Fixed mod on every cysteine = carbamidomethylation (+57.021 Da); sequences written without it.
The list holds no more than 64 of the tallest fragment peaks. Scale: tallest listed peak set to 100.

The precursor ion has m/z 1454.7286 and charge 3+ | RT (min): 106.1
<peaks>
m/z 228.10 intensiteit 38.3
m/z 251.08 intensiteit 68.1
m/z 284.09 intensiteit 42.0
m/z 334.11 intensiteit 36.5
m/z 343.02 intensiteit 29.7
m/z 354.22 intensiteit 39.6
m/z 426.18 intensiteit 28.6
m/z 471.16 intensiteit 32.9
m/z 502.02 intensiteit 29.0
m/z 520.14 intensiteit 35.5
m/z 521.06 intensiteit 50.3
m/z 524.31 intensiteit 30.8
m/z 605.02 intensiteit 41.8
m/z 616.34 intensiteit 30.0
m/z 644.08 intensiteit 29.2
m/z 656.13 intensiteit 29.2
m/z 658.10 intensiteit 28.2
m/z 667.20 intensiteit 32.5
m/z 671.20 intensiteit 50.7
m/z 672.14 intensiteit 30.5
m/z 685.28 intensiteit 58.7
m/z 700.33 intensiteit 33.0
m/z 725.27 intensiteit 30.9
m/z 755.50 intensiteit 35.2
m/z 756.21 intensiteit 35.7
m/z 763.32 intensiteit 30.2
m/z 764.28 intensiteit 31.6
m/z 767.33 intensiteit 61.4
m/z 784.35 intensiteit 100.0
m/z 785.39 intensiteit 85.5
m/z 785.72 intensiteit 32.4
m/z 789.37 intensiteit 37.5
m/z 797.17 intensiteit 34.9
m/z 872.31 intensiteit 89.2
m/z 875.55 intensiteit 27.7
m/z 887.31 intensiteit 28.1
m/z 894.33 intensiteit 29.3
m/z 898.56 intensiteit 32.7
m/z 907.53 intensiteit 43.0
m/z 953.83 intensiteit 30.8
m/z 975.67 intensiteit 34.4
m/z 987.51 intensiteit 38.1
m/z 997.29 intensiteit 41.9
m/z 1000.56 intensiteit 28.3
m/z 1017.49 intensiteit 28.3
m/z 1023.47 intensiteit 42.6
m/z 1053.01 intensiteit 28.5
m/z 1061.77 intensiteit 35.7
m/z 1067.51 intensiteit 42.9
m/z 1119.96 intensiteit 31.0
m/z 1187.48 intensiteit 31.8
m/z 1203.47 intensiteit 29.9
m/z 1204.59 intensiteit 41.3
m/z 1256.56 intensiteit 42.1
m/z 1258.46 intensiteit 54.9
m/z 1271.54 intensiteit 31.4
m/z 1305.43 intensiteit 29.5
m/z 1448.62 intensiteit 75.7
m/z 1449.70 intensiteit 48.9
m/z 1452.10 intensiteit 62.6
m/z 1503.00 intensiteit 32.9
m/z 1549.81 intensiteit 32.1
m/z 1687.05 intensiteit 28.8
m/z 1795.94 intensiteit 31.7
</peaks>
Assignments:
y4 502.02
y7 +PIC 872.31
y8 +K 1000.56
y26^3 1067.51
b2 +LH 251.08
b6 685.28
b6^2 343.02
b7 +V 784.35
b12^2 656.13
y5-18 644.08
Sequences that fit:
  LHTDAFVPGQPFELQFLVLENEYQVFVNSKPICQFAH (0.60)
Precursor neutral mass: 4361.164 Da

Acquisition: Protease for the digest: trypsin. Method used for fragmentation: HCD. Fragment masses are of low resolution, good to about 0.5 m/z.